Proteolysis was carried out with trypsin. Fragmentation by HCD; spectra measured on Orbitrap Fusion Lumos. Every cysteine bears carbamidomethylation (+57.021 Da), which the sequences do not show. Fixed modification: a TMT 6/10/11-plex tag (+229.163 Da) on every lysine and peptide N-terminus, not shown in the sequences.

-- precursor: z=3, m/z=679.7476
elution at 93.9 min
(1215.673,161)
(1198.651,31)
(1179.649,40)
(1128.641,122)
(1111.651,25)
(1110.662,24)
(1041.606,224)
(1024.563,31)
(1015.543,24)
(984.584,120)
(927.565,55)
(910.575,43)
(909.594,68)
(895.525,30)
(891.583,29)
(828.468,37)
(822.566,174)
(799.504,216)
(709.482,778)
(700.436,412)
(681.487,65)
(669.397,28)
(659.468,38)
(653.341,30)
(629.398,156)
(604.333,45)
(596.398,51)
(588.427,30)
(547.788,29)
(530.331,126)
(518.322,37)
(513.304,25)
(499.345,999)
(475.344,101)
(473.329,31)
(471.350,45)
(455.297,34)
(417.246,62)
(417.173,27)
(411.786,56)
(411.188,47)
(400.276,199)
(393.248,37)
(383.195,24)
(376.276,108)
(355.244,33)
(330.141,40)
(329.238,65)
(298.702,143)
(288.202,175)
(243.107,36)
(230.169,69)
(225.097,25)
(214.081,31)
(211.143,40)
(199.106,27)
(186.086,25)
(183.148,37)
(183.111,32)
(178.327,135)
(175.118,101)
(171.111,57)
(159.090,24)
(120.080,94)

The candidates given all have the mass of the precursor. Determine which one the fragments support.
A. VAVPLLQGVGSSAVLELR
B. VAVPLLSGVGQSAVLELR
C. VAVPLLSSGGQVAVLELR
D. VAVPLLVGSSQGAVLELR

C fits best. Looking at matched b and y ions, we get 13 for A, 15 for B, 19 for C and 13 for D.

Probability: 99%
Annotation:
ion	m/z
internal-AV	171.111
y1	175.118
internal-PL-CO	183.148
internal-GQ	186.086
internal-PL	211.143
tag ion	230.169
internal-GGQ	243.107
y2	288.202
b1	329.238
internal-SGGQ	330.141
b2	400.276
y3	417.246
a3	471.350
b3	499.345
y4-NH3	513.304
y4	530.331
b4	596.398
y5	629.398
a5	681.487
y6	700.436
b5	709.482
y7	799.504
b6	822.566
b7-H2O	891.583
b7	909.594
y8	927.565
y9	984.584
y10	1041.606
y11	1128.641
y12-NH3	1198.651
y12	1215.673